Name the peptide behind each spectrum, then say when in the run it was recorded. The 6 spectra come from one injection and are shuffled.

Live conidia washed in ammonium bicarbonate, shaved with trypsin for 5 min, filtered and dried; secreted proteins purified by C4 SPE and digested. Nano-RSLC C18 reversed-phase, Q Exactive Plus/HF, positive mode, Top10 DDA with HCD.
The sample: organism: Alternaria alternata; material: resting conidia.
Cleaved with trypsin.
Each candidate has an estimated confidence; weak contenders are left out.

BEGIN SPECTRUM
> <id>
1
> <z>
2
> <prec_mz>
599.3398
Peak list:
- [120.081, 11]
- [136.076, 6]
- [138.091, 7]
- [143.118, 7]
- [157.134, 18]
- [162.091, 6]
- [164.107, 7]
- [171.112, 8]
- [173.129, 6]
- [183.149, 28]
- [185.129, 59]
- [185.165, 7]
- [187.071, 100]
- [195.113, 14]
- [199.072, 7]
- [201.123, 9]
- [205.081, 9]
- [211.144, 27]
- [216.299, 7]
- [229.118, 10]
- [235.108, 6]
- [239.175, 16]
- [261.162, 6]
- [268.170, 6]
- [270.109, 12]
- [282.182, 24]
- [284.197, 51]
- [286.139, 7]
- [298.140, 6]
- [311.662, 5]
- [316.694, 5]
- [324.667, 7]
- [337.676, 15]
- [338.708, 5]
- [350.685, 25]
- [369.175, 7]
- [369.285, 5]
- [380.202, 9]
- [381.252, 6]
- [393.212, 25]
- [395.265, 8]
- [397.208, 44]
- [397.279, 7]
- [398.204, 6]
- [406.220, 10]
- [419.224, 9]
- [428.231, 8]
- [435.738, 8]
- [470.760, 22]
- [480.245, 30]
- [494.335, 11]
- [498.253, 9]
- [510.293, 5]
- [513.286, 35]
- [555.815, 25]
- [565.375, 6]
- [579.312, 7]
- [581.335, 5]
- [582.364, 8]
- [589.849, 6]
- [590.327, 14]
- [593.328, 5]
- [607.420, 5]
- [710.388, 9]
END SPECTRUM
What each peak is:
y2 +EG 205.081
b2 +IA 185.129
b3 +V 284.197
b4 +L 397.279
b5 +P 494.335
b6 +I 607.420
y2-18 187.071
y3-18 286.139
a2 157.134
a4 369.285
p-18^2 590.327
int. PIA 282.182
int. AVLP 381.252
int. LPIA 395.265
int. PIAD 397.208
int. PIADT 498.253
Leading candidate: IAVLPIADTVEG [almost certain]
tR = 48.0 min

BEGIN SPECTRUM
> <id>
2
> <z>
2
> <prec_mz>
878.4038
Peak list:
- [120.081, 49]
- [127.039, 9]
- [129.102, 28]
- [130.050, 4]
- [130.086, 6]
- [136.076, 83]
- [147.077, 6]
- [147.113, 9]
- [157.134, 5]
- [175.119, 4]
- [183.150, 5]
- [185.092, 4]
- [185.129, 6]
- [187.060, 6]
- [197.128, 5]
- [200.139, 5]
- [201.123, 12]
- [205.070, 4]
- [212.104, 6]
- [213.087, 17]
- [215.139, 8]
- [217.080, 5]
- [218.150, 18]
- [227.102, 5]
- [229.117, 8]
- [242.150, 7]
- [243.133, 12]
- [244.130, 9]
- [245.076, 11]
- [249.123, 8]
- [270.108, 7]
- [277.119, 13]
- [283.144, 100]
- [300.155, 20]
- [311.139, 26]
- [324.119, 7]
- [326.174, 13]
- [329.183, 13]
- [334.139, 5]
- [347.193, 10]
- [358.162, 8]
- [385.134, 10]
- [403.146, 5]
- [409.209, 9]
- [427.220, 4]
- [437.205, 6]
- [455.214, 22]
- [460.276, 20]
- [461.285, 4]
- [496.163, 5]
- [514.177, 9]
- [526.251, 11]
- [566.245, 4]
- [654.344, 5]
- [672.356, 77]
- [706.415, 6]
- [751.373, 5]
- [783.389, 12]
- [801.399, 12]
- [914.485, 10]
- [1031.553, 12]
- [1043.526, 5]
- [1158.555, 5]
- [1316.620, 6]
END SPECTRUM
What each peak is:
y1 +K 147.113
y2 +A 218.150
y3 +E 347.193
y4 +L 460.276
y6 +PD 672.356
y7 +E 801.399
y8 +L 914.485
y9 +E 1043.526
y10 +D 1158.555
y12 +GT 1316.620
b2 +YF 311.139
y1-18 129.102
y1-17 130.086
y2-18 200.139
y2-17 201.123
y3-18 329.183
y6-18 654.344
y7-18 783.389
a2 283.144
int. PD-28 185.092
int. PD 213.087
int. EL-28 215.139
int. TD 217.080
int. EP 227.102
int. DL 229.117
int. EL 243.133
int. DE 245.076
int. FE-28 249.123
int. FE 277.119
int. PDL 326.174
int. FEG 334.139
int. DEL 358.162
int. EGTD 403.146
int. LEPD 455.214
int. PDLEA 526.251
immonium F 120.081
immonium Y 136.076
Leading candidate: YFEGTDELEPDLEAK [almost certain]
tR = 38.3 min

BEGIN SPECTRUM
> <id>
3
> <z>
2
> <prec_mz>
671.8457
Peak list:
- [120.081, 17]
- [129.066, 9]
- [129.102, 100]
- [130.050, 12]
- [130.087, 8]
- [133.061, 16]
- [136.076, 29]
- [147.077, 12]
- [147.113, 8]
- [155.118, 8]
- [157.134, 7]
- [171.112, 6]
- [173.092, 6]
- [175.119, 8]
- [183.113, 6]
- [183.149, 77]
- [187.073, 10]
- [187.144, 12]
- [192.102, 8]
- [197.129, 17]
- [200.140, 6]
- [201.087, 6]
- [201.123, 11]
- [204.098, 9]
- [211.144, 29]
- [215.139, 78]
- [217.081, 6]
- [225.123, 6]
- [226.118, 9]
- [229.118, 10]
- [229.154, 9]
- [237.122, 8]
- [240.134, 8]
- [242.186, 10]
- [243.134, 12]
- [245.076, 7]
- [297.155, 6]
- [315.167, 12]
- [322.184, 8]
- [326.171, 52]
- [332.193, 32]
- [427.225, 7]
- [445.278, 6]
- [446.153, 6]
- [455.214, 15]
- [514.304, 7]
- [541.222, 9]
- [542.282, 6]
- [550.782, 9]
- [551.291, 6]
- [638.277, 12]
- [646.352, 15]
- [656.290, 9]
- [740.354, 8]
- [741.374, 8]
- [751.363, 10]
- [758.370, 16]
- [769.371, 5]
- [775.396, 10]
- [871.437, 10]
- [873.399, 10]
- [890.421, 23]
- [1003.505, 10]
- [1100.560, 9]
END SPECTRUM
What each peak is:
y1 +N 133.061
y2 +A 204.098
y3 +K 332.193
y4 +I 445.278
y7 +GGS 646.352
y8 +E 775.396
y9 +D 890.421
y10 +L 1003.505
y11 +P 1100.560
y11^2 550.782
b2 +EI 243.134
y2-17 187.073
y3-17 315.167
y5-18 514.304
y8-17 758.370
y9-17 873.399
b2-18 225.123
a2 215.139
int. PLD 326.171
int. PLDE 455.214
Leading candidate: EIPLDEGGSIKAN [almost certain]
tR = 28.5 min

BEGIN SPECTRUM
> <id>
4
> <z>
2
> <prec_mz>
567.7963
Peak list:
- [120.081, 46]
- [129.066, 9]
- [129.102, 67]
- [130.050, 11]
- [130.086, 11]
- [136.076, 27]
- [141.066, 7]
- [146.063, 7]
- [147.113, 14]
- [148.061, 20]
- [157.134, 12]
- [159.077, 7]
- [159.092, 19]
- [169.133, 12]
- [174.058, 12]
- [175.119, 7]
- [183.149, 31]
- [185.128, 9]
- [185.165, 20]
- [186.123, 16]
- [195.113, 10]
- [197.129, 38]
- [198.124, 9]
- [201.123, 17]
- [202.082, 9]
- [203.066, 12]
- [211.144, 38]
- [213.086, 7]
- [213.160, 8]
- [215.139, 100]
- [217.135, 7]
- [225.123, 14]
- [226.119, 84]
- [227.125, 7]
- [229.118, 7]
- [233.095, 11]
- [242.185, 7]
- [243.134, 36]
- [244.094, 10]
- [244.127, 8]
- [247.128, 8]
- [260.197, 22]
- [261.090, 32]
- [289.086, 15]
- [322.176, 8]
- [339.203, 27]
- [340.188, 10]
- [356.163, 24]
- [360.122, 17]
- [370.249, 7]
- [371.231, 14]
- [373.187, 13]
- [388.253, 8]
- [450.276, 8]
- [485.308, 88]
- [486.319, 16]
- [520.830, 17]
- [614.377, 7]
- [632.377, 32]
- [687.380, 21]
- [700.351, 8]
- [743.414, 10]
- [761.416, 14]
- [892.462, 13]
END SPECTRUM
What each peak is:
y1 +K 147.113
y2 +I 260.197
y3 +Q 388.253
y4 +P 485.308
y5 +F 632.377
y6 +E 761.416
y7 +M 892.462
b2 +EL 243.134
y1-18 129.102
y1-17 130.086
y2-18 242.185
y3-17 371.231
y6-18 743.414
b2-18 225.123
b3-18 356.163
a2 215.139
int. PQI 339.203
int. FPQ 373.187
immonium F 120.081
Leading candidate: ELMEFPQIK [almost certain]
tR = 39.2 min

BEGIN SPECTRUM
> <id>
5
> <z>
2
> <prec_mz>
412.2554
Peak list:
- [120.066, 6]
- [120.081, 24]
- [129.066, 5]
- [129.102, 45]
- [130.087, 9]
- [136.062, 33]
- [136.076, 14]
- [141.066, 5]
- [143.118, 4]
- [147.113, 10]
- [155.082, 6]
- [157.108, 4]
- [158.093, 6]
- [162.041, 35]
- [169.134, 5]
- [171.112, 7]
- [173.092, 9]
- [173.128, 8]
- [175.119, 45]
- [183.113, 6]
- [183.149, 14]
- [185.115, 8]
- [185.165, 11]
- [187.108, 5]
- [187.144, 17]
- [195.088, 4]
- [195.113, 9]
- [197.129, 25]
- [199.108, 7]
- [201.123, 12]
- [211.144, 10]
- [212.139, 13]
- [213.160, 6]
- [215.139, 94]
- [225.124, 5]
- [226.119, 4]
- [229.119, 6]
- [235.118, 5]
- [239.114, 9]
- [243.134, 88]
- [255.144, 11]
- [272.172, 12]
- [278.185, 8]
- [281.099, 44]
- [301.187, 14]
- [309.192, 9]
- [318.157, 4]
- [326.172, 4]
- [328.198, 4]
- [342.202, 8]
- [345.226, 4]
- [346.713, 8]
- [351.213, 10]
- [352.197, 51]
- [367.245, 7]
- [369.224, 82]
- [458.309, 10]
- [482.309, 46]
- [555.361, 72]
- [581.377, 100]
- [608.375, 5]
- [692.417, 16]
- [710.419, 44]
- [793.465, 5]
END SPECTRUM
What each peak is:
y1 +R 175.119
y2 +P 272.172
y3 +P 369.224
y4 +L 482.309
y5 +V 581.377
y6 +E 710.419
b2 +IE 243.134
b3 +V 342.202
y1-18 157.108
y1-17 158.093
y2-17 255.144
y3-18 351.213
y3-17 352.197
b2-18 225.124
a2 215.139
int. LP-28 183.149
int. VL-28 185.165
int. PP 195.113
int. EV-28 201.123
int. LP 211.144
int. VL 213.160
int. EV 229.119
Leading candidate: IEVLPPR [almost certain]
tR = 24.0 min

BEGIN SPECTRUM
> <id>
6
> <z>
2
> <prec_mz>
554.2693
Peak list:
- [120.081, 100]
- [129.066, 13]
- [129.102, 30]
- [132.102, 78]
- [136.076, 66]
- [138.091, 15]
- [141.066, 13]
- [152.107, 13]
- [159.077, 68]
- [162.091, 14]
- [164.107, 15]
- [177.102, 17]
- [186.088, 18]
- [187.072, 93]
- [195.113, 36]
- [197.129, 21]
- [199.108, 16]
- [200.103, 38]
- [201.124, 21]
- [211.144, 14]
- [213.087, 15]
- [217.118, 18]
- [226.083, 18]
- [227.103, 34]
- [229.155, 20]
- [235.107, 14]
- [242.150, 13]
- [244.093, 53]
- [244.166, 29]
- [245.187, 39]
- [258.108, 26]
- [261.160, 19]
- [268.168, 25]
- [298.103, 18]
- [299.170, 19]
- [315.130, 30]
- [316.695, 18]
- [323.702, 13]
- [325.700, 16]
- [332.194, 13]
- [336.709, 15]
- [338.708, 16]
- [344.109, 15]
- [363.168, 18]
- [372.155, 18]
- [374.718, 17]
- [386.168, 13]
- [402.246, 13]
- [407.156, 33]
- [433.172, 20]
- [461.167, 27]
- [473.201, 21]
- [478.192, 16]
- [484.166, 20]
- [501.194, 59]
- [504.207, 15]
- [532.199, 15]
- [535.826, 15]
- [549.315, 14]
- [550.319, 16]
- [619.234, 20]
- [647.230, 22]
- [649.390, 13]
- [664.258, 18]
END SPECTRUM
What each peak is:
y1 +L 132.102
y2 +I 245.187
b2 +DA 187.072
b3 +A 258.108
b4 +N 372.155
b5 +E 501.194
b6 +Y 664.258
b5-17 484.166
b6-17 647.230
a2 159.077
a5 473.201
int. ANE 315.130
int. YAQ 363.168
int. AANE 386.168
int. NEY 407.156
int. ANEY 478.192
immonium Y 136.076
Leading candidate: DAANEYAQIL [almost certain]
tR = 45.5 min